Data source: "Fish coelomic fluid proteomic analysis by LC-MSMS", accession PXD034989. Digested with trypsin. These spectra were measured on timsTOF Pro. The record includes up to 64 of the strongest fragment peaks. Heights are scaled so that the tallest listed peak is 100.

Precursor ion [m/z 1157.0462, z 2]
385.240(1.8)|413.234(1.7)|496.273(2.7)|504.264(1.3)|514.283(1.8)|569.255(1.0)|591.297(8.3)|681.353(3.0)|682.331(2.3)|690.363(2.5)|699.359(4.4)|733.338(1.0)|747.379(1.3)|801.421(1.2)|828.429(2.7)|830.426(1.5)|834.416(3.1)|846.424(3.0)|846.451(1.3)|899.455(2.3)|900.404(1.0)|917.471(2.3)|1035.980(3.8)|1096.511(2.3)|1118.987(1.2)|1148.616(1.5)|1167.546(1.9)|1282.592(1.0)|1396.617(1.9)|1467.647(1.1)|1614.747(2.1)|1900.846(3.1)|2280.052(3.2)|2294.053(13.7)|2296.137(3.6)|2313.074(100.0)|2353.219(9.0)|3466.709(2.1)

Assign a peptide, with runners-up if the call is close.
1. ELGITNAFADNADFSGVSDEIK | 0.99

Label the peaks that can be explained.
385.24 a4, 413.23 b4, 496.27 b5-H2O, 504.26 y4, 514.28 b5, 591.30 y5, 681.35 b7-H2O, 682.33 b7-NH3, 690.36 y6, 699.36 b7, 747.38 y7, 828.43 b8-H2O, 834.42 y8, 846.42 b8, 899.46 b9-H2O, 900.40 y17++, 917.47 b9, 1035.98 y20++, 1096.51 y10, 1167.55 y11, 1396.62 y13, 1467.65 y14, 1900.85 y18, 2313.07 p

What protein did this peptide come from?
Serpin family A member 4 (LOC116046957, A0A8C9YKM6, Sander lucioperca), residues 319 to 340.